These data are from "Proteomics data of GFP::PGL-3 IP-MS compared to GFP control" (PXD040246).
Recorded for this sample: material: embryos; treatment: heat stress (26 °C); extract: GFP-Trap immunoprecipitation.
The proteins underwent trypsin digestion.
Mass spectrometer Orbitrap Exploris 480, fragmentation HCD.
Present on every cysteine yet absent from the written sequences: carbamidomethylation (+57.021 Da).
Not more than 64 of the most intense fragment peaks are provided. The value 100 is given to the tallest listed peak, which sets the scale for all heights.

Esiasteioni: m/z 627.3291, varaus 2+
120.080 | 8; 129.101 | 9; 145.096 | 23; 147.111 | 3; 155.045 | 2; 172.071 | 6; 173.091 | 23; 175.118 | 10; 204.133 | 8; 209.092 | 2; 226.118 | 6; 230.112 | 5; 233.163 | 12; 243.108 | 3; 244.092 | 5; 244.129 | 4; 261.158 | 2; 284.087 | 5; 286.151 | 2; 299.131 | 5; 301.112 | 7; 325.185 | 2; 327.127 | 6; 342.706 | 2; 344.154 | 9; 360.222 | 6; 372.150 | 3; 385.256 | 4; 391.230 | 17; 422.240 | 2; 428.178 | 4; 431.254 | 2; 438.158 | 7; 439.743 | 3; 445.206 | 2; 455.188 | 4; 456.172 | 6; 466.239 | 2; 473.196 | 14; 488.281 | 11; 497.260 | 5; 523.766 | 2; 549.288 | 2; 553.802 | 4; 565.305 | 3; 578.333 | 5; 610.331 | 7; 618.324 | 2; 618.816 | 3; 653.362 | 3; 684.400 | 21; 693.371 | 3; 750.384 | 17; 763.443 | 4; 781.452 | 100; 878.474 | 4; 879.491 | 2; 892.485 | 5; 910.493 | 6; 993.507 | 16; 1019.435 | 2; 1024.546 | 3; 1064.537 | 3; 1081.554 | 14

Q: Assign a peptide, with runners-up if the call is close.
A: TAGNEPPVGAGVGK
Probability: 99%

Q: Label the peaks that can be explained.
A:
ion	m/z
y1	147.111
y2	204.133
y4	360.222
y5	431.254
y6	488.281
y8	684.400
y8(2+)	342.706
y9	781.452
y9(2+)	391.230
y10	910.493
y12	1081.554
b2	173.091
b3	230.112
b4	344.154
b5	473.196
y1-H2O	129.101
y10-H2O	892.485
y12-NH3	1064.537
b4-NH3	327.127
b5-H2O	455.188
b5-NH3	456.172
a2	145.096
precursor-H2O(2+)	618.324
precursor-NH3(2+)	618.816
GN internal	172.071
AGN internal	243.108
NE internal	244.092
GNE internal	301.112
PVGA internal	325.185
AGNE internal	372.150
PPVGA internal	422.240

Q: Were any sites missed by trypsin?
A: No.

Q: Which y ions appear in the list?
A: y1, y2, y4, y5, y6, y8, y9, y10 and y12.

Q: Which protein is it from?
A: Anillin-like protein 1 (ani-1, Q9XTT4), residues 498 to 511.